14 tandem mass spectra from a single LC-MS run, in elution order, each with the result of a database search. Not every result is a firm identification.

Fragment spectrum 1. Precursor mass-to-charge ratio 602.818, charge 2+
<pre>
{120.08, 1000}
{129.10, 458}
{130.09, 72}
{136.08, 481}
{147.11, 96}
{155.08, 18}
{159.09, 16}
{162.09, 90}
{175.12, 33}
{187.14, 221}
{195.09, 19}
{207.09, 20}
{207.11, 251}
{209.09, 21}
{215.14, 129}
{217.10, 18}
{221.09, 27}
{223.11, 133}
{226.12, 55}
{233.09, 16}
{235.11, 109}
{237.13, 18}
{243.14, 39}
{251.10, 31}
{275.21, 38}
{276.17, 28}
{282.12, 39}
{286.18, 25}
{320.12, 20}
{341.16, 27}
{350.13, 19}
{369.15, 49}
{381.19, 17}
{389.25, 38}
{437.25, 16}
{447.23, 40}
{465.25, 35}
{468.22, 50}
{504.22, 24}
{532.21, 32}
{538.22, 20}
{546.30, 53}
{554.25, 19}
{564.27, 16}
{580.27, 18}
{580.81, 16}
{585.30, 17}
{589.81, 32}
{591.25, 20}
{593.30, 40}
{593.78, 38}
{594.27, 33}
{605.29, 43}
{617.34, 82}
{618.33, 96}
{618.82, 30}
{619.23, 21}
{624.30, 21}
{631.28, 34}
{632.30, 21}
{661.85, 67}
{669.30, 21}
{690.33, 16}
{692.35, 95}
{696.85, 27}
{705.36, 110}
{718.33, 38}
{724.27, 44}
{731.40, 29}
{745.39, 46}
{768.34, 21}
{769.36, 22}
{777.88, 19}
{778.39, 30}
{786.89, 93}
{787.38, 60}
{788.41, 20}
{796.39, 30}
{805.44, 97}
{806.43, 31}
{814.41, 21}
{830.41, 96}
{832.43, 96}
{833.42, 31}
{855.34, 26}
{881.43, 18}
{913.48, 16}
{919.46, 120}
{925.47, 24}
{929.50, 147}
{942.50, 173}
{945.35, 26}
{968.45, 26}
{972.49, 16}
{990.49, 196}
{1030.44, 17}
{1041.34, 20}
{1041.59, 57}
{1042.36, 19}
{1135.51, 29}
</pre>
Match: TLASSQAVSNAR (prob. 99%)
Mods: none | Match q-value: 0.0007 | Neutral mass: 1203.621 Da
Marked peaks:
mz,ion
175.12,y1
447.23,y4
546.30,y5
617.34,y6
745.39,y7
832.43,y8
919.46,y9
990.49,y10
215.14,b2
286.18,b3
814.41,y8-H2O
972.49,y10-H2O
187.14,a2

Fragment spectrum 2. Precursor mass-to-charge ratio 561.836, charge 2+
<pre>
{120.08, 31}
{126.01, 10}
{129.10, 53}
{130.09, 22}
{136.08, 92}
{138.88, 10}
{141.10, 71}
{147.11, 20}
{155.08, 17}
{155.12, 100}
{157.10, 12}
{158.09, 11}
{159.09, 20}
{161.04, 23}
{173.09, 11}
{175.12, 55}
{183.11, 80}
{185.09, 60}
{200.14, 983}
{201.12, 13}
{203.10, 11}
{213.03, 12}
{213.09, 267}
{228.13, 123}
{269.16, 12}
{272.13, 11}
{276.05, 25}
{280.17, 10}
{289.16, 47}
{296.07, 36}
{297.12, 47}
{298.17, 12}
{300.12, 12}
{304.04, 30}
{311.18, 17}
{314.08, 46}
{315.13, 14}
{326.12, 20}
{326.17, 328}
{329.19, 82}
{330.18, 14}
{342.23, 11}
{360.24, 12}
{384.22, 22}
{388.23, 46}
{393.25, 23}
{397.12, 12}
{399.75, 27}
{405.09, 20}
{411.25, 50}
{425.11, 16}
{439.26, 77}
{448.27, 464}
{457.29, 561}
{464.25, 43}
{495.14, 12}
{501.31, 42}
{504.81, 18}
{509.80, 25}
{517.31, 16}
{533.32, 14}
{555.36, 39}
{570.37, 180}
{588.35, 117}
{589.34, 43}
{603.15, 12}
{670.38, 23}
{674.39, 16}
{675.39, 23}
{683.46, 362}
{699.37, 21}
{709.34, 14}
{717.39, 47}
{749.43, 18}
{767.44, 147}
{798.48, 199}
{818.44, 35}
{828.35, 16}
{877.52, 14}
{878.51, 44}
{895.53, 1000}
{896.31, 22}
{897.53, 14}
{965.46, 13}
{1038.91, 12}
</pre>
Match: NIPDLLPGRK (prob. 99%)
Mods: none | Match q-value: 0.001 | Neutral mass: 1121.657 Da
Marked peaks:
mz,ion
147.11,y1
360.24,y3
457.29,y4
570.37,y5
683.46,y6
798.48,y7
399.75,y7^2
895.53,y8
448.27,y8^2
504.81,y9^2
228.13,b2
129.10,y1-H2O
130.09,y1-NH3
342.23,y3-H2O
878.51,y8-NH3
200.14,a2
155.08,internal-PG
185.09,internal-PD-CO
213.09,internal-PD
311.18,internal-PGR
326.17,internal-IPD
439.26,internal-IPDL

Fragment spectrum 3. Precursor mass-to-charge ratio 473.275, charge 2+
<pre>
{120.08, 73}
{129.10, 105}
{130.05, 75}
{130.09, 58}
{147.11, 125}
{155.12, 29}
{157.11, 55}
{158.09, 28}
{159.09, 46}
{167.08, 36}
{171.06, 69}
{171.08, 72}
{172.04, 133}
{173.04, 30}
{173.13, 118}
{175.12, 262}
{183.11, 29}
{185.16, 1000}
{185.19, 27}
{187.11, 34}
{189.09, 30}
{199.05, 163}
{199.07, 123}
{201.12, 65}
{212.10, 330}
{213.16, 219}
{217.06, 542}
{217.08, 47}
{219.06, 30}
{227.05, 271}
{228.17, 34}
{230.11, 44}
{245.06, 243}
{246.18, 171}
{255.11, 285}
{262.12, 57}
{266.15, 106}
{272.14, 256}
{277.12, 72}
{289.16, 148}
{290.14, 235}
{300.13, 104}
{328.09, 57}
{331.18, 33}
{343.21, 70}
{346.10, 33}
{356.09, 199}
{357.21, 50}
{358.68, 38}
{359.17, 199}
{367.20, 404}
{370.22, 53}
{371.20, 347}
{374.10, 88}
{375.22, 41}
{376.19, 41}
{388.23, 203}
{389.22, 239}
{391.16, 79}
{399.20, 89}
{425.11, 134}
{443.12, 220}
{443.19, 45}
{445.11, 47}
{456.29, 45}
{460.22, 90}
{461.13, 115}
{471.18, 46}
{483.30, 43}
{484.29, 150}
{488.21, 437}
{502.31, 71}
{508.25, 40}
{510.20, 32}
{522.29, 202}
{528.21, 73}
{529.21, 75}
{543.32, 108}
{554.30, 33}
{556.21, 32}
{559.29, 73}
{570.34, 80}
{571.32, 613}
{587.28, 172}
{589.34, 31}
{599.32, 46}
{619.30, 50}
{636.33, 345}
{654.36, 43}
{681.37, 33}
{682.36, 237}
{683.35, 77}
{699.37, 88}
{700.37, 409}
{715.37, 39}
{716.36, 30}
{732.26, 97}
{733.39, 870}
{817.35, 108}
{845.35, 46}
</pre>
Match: VLPNFEVK (prob. 99%)
Mods: none | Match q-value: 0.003 | Neutral mass: 944.535 Da
Marked peaks:
mz,ion
147.11,y1
246.18,y2
375.22,y3
522.29,y4
636.33,y5
733.39,y6
367.20,y6^2
213.16,b2
571.32,b5
700.37,b6
129.10,y1-H2O
130.09,y1-NH3
228.17,y2-H2O
357.21,y3-H2O
619.30,y5-NH3
715.37,y6-H2O
716.36,y6-NH3
358.68,y6-NH3^2
554.30,b5-NH3
185.16,a2
359.17,internal-PNF
376.19,internal-FEV
391.16,internal-NFE
488.21,internal-PNFE
587.28,internal-PNFEV
120.08,imm. F

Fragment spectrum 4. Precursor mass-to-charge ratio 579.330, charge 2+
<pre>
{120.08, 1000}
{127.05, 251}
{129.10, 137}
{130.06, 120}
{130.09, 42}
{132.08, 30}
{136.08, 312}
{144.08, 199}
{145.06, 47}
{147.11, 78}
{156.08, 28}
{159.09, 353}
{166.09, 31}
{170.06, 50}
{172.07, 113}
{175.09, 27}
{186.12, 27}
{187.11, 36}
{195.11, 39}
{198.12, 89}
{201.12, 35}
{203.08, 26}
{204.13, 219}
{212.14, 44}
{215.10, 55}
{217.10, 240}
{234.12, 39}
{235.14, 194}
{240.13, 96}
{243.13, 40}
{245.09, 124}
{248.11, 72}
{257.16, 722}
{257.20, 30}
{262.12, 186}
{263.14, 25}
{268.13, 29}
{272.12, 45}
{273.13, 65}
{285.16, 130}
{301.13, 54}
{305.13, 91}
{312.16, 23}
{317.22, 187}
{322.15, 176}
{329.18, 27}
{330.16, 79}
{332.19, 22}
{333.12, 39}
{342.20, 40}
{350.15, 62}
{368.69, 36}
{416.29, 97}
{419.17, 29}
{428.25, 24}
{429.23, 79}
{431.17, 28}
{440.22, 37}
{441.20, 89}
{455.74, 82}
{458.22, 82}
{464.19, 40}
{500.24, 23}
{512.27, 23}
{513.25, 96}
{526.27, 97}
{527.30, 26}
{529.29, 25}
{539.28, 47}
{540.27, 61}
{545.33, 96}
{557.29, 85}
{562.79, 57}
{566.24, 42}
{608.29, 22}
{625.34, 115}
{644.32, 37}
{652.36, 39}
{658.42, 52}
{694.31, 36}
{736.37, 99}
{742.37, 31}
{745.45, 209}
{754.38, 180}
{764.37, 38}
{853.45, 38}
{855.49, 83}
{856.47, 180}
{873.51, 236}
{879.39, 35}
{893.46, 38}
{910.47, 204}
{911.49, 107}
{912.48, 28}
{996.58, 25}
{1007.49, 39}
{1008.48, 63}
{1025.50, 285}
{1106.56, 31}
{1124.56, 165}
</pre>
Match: [+57.0215]-NIQSLEVIGK (prob. 85%)
Mods: carbamidomethylation on the N-terminus | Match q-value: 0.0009 | Neutral mass: 1156.645 Da
Marked peaks:
mz,ion
147.11,y1
204.13,y2
317.22,y3
416.29,y4
545.33,y5
658.42,y6
745.45,y7
873.51,y8
172.07,b1
285.16,b2
129.10,y1-H2O
130.09,y1-NH3
186.12,y2-H2O
187.11,y2-NH3
855.49,y8-H2O
856.47,y8-NH3
428.25,y8-H2O^2
268.13,b2-NH3
144.08,a1
257.16,a2
312.16,internal-SLE-H2O
329.18,internal-IQS
330.16,internal-SLE
342.20,internal-LEV
429.23,internal-SLEV
458.22,internal-QSLE

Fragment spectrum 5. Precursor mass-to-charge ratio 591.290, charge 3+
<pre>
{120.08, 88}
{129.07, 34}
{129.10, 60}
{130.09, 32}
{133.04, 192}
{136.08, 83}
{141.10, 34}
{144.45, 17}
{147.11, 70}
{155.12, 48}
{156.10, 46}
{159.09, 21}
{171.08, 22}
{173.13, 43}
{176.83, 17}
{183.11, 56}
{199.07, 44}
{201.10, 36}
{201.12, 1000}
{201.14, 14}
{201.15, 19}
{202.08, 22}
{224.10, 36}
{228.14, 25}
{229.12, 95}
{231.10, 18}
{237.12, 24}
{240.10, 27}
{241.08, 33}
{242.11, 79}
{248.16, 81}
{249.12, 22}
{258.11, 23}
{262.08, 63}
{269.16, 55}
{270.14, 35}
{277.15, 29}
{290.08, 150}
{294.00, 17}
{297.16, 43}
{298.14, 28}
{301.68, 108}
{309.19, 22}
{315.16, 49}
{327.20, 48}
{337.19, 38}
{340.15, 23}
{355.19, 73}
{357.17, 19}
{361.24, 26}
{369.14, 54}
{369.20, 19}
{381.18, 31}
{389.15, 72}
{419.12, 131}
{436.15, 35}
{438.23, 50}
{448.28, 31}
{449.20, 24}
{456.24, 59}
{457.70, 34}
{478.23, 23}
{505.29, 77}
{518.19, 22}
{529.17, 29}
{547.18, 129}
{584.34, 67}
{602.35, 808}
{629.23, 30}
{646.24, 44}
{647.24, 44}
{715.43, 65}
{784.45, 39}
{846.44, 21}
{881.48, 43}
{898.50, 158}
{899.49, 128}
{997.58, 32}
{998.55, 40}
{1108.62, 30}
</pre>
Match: DIC[+57.0215]EEQVNS[-18.0106]LPGSITK (prob. 90%)
Mods: carbamidomethylation on C3 and dehydration on S9 | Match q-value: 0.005 | Neutral mass: 1770.848 Da
Marked peaks:
mz,ion
147.11,y1
248.16,y2
361.24,y3
448.28,y4
505.29,y5
602.35,y6
301.68,y6^2
715.43,y7
784.45,y8
898.50,y9
997.58,y10
229.12,b2
389.15,b3
518.19,b4
647.24,b5
129.10,y1-H2O
130.09,y1-NH3
584.34,y6-H2O
881.48,y9-NH3
629.23,b5-H2O
201.12,a2
155.12,internal-S[-18.0106]L-CO
183.11,internal-S[-18.0106]L
224.10,internal-PGS-H2O
228.14,internal-QV
242.11,internal-PGS
262.08,internal-C[+57.0215]E-CO
290.08,internal-C[+57.0215]E
297.16,internal-NS[-18.0106]L
337.19,internal-S[-18.0106]LPG
355.19,internal-LPGS
357.17,internal-EQV
419.12,internal-C[+57.0215]EE
456.24,internal-PGSIT
547.18,internal-C[+57.0215]EEQ
133.04,imm. C(cam)

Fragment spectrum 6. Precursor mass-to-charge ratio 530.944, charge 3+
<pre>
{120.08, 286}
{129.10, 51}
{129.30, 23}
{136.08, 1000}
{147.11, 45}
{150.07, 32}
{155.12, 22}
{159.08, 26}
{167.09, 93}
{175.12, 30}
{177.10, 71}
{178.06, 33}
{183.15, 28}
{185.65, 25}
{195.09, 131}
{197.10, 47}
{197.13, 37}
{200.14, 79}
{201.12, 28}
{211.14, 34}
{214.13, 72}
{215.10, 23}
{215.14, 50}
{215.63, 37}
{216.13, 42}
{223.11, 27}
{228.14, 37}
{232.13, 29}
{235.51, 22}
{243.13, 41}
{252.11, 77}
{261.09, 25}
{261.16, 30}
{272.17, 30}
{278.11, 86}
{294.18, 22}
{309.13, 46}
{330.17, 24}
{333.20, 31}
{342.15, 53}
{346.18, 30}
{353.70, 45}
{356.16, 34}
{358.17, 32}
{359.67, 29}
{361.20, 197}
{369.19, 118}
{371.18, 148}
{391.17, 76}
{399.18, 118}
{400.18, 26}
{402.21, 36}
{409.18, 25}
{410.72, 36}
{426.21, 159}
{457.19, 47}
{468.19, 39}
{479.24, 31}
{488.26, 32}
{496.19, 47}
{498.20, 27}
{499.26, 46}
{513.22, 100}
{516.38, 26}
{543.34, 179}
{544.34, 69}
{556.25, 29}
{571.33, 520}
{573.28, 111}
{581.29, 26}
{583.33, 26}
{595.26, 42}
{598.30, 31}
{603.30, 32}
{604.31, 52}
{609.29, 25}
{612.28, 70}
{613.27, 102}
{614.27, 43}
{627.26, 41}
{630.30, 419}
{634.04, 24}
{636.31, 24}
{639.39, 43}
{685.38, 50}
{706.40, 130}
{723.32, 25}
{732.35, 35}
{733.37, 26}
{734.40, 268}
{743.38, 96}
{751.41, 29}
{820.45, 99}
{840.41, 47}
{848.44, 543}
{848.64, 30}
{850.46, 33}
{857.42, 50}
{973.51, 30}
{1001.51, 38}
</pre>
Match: GRFPLYNLGFGHNV (prob. 99%)
Mods: none | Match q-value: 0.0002 | Neutral mass: 1589.810 Da
Marked peaks:
mz,ion
232.13,y2
369.19,y3
426.21,y4
573.28,y5
630.30,y6
743.38,y7
857.42,y8
214.13,b2
361.20,b3
571.33,b5
734.40,b6
848.44,b7
215.10,y2-NH3
409.18,y4-NH3
556.25,y5-NH3
613.27,y6-NH3
197.10,b2-NH3
1001.51,b9-NH3
603.30,b11-NH3^2
333.20,a3
543.34,a5
820.45,a7
167.09,internal-GH-CO
183.15,internal-PL-CO
195.09,internal-GH
200.14,internal-NL-CO
211.14,internal-PL
228.14,internal-NL
252.11,internal-HN
278.11,internal-YN
309.13,internal-GHN
342.15,internal-FGH
399.18,internal-GFGH
120.08,imm. F
136.08,imm. Y

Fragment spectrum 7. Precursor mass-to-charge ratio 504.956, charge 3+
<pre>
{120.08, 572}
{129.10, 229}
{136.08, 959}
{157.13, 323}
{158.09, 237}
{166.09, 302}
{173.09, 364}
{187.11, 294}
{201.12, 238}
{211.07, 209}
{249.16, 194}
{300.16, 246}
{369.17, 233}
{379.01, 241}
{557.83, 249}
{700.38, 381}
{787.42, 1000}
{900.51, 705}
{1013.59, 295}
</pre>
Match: IADVTLLSGFHALR (prob. 90%)
Mods: none | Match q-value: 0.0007 | Neutral mass: 1511.846 Da
Marked peaks:
mz,ion
700.38,y6
787.42,y7
900.51,y8
1013.59,y9
557.83,y10^2
300.16,b3
158.09,y1-NH3
157.13,a2
201.12,internal-VT
120.08,imm. F

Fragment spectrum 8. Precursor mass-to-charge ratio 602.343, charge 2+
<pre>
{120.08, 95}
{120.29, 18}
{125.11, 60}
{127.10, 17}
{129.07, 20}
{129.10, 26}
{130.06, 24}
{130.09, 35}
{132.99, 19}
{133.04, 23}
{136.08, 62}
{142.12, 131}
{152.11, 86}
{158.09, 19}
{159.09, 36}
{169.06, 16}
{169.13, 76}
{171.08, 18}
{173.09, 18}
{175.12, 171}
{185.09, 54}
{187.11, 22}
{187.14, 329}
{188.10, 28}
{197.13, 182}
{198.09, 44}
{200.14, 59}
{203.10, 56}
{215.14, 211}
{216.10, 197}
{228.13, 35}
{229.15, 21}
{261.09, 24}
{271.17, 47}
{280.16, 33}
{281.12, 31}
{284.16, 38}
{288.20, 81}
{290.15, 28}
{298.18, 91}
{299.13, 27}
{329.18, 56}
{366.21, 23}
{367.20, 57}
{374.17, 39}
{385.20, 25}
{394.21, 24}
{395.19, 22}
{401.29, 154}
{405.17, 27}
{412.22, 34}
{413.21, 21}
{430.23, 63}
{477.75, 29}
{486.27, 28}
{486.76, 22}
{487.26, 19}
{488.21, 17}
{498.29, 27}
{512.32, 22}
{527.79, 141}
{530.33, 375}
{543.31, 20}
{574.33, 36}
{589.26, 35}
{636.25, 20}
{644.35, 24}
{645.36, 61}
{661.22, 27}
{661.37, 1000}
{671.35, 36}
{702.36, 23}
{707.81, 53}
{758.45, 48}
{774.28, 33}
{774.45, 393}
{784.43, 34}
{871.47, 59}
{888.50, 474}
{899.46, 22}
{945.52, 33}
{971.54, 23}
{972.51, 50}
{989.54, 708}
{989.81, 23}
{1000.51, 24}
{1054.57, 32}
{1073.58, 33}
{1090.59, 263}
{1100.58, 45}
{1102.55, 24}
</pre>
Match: LTTNIMEILR (prob. 99%)
Mods: none | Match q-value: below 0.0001 | Neutral mass: 1202.671 Da
Marked peaks:
mz,ion
175.12,y1
288.20,y2
401.29,y3
530.33,y4
661.37,y5
774.45,y6
888.50,y7
989.54,y8
1090.59,y9
215.14,b2
430.23,b4
543.31,b5
158.09,y1-NH3
271.17,y2-NH3
512.32,y4-H2O
644.35,y5-NH3
871.47,y7-NH3
971.54,y8-H2O
972.51,y8-NH3
486.27,y8-H2O^2
486.76,y8-NH3^2
197.13,b2-H2O
298.18,b3-H2O
412.22,b4-H2O
899.46,b8-NH3
187.14,a2
185.09,internal-TT-H2O
188.10,internal-TN-CO
198.09,internal-TN-H2O
200.14,internal-NI-CO
203.10,internal-TT
216.10,internal-TN
228.13,internal-NI
261.09,internal-ME
329.18,internal-TNI
374.17,internal-IME
487.26,internal-IMEI
488.21,internal-NIME

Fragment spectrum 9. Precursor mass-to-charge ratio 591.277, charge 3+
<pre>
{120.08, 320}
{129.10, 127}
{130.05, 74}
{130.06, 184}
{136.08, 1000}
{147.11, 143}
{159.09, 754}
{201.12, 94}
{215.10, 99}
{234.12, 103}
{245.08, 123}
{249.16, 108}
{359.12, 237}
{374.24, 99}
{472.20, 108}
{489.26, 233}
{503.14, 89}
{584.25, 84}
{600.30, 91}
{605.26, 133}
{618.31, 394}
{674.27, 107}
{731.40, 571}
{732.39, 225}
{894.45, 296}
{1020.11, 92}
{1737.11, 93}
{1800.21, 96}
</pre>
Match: VDENFSWYLEDNIK (prob. 99%)
Mods: none | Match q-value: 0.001 | Neutral mass: 1770.809 Da
Marked peaks:
mz,ion
147.11,y1
374.24,y3
489.26,y4
618.31,y5
731.40,y6
894.45,y7
215.10,b2
605.26,b5
129.10,y1-H2O
600.30,y5-H2O
674.27,b6-H2O
245.08,internal-DE
359.12,internal-DEN
472.20,internal-LEDN
584.25,internal-FSWY
120.08,imm. F
136.08,imm. Y
159.09,imm. W

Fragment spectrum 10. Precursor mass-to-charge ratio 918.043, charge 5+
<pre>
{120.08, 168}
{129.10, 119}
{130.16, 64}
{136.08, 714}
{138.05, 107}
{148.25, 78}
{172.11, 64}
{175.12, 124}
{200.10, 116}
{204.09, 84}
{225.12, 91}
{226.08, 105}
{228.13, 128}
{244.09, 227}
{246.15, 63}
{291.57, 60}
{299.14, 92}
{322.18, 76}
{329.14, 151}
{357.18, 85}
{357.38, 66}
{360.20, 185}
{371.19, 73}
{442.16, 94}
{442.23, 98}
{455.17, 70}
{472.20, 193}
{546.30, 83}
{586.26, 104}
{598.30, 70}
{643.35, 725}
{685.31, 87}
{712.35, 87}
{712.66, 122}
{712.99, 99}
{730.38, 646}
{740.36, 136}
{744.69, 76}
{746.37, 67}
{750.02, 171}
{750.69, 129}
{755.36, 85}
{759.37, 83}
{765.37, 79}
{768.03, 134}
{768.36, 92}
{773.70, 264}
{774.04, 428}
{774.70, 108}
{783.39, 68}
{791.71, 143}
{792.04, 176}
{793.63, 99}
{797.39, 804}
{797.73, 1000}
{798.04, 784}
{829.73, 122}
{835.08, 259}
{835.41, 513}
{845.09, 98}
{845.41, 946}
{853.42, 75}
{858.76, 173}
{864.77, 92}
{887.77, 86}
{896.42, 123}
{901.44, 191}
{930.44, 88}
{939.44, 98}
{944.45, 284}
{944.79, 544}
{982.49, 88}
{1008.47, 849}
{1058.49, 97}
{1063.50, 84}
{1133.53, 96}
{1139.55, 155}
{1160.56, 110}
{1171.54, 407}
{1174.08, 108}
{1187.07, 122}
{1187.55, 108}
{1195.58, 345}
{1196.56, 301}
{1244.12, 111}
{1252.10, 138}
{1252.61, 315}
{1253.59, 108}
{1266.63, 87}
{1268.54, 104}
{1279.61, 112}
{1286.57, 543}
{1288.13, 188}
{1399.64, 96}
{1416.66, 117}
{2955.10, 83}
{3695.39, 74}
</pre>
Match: [+43.0058]-KHEAFESDLAAHQDRVEQIAAIAQELNELDYYDSPSVNAR (prob. 35%)
Neutral mass: 4585.179 Da
Marked peaks:
mz,ion
175.12,y1
246.15,y2
360.20,y3
546.30,y5
643.35,y6
322.18,y6^2
730.38,y7
845.41,y8
1008.47,y9
1286.57,y11
1399.64,y12
172.11,b1
1171.54,b10
586.26,b10^2
939.44,b16^2
750.02,b19^3
773.70,b20^3
1195.58,b21^2
797.39,b21^3
1252.10,b22^2
835.08,b22^3
858.76,b23^3
901.44,b24^3
944.45,b25^3
357.18,y7-NH3^2
1268.54,y11-H2O
930.44,b16-H2O^2
1187.07,b21-NH3^2
200.10,internal-AQ
228.13,internal-LN
244.09,internal-QD
329.14,internal-AQE
371.19,internal-EQI
442.16,internal-DYY
442.23,internal-EQIA
472.20,internal-NELD
120.08,imm. F
136.08,imm. Y
774.04,b20^3 M+1
835.41,b22^3 M+1
944.79,b25^3 M+1
1252.61,b22^2 M+1

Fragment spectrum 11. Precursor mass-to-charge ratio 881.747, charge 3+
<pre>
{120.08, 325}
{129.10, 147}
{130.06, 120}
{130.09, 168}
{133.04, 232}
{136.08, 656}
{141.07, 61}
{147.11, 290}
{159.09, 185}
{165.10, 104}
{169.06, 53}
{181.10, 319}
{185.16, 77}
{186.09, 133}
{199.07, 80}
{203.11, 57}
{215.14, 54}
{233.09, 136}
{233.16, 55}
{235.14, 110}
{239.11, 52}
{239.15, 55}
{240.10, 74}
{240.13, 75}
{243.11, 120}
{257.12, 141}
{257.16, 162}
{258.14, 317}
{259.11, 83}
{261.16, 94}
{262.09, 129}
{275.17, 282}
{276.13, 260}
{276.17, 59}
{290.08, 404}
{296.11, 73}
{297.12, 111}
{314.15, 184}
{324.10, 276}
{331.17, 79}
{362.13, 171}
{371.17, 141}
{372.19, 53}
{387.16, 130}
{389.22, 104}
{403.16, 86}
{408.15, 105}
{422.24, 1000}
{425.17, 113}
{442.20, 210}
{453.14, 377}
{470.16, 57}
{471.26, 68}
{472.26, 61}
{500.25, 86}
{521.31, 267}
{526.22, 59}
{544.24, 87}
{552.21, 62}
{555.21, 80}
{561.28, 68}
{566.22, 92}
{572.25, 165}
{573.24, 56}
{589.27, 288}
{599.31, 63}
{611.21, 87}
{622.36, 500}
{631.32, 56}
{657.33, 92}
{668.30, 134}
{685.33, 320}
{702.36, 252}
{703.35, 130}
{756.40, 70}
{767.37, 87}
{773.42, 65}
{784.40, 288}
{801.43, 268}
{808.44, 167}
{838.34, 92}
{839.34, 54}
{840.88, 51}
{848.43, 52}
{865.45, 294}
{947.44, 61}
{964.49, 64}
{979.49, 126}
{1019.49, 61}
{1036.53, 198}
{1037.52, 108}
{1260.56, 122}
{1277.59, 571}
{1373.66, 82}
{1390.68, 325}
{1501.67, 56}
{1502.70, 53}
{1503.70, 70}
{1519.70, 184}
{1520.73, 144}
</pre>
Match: ANQQFLVYC[+57.0215]EID[-18.0106]GSGNGWTVFQK (prob. 45%); ANQQFLVYC[+57.0215]EIDGS[-18.0106]GNGWTVFQK (prob. 45%)
These differ only in where the modification sits.
Neutral mass: 2642.219 Da
Marked peaks for the leading candidate:
mz,ion
147.11,y1
275.17,y2
422.24,y3
521.31,y4
261.16,y4^2
622.36,y5
808.44,y6
865.45,y7
979.49,y8
1036.53,y9
1277.59,y12
1390.68,y13
1519.70,y14
186.09,b2
314.15,b3
442.20,b4
589.27,b5
702.36,b6
801.43,b7
964.49,b8
129.10,y1-H2O
130.09,y1-NH3
257.16,y2-H2O
258.14,y2-NH3
203.11,y3-NH3^2
848.43,y7-NH3
1019.49,y9-NH3
1260.56,y12-NH3
1373.66,y13-NH3
169.06,b2-NH3
297.12,b3-NH3
425.17,b4-NH3
572.25,b5-NH3
685.33,b6-NH3
784.40,b7-NH3
561.28,a5
243.11,internal-NQ
257.12,internal-QQ
262.09,internal-C[+57.0215]E-CO
276.13,internal-QF
290.08,internal-C[+57.0215]E
296.11,internal-YC[+57.0215]-CO
324.10,internal-YC[+57.0215]
371.17,internal-NQQ
389.22,internal-QFL
403.16,internal-C[+57.0215]EI
453.14,internal-YC[+57.0215]E
120.08,imm. F
133.04,imm. C(cam)
136.08,imm. Y
159.09,imm. W

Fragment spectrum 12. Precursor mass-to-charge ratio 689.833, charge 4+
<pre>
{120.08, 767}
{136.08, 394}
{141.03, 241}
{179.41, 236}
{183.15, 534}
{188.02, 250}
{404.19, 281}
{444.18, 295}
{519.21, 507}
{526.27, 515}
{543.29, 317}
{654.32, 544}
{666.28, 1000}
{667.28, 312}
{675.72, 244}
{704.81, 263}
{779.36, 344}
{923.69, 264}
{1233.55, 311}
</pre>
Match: PIWEQIGSSFIQHYYQLFDNDR (prob. 90%)
Mods: none | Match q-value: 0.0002 | Neutral mass: 2755.303 Da
Marked peaks:
mz,ion
404.19,y3
519.21,y4
666.28,y5
779.36,y6
1233.55,y9
526.27,b4
654.32,b5
183.15,a2
444.18,internal-WEQ
120.08,imm. F
136.08,imm. Y

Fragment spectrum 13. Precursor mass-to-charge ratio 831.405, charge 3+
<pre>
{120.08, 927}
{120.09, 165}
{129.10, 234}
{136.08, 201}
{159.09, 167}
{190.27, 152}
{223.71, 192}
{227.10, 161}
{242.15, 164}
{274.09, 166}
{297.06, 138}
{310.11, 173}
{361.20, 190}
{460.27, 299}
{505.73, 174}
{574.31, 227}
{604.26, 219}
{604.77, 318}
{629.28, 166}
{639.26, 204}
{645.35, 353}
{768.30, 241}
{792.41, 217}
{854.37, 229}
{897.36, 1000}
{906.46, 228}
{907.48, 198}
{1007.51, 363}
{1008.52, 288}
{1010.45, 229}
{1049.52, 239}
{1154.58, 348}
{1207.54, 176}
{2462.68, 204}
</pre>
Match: [+43.0058]-HELTDEELQSLFTNFANVVDK (prob. 80%)
Neutral mass: 2491.193 Da
Marked peaks:
mz,ion
361.20,y3
460.27,y4
574.31,y5
645.35,y6
792.41,y7
906.46,y8
1007.51,y9
1154.58,y10
310.11,b2
639.26,b5
768.30,b6
897.36,b7
1010.45,b8
505.73,b8^2
129.10,y1-H2O
1207.54,b10-H2O
604.26,b10-H2O^2
604.77,b10-NH3^2
242.15,internal-LQ
120.08,imm. F

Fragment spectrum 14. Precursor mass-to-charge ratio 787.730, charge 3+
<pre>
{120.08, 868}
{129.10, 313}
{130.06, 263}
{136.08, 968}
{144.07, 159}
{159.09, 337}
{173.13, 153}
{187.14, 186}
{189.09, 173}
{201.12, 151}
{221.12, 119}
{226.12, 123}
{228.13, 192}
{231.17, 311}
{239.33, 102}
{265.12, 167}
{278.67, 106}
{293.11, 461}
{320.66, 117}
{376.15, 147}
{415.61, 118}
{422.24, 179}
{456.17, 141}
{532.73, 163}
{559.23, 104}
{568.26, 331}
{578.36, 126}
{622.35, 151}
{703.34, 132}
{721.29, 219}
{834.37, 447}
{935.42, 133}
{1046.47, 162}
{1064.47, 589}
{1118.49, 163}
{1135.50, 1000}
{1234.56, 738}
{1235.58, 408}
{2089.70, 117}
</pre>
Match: DFGTHYITEAVLGGIYEYTLV (prob. 90%)
Mods: none | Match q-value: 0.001 | Neutral mass: 2360.168 Da
Marked peaks:
mz,ion
231.17,y2
721.29,b6
834.37,b7
935.42,b8
1064.47,b9
532.73,b9^2
1135.50,b10
568.26,b10^2
1234.56,b11
228.13,internal-LGG
265.12,internal-YT
293.11,internal-YE
120.08,imm. F
136.08,imm. Y

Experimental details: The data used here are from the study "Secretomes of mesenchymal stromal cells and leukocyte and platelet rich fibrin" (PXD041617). The material is from Homo sapiens. Proteins were subjected to digestion with trypsin. Mass spectrometer: LTQ Orbitrap Elite. Fragmentation method: HCD.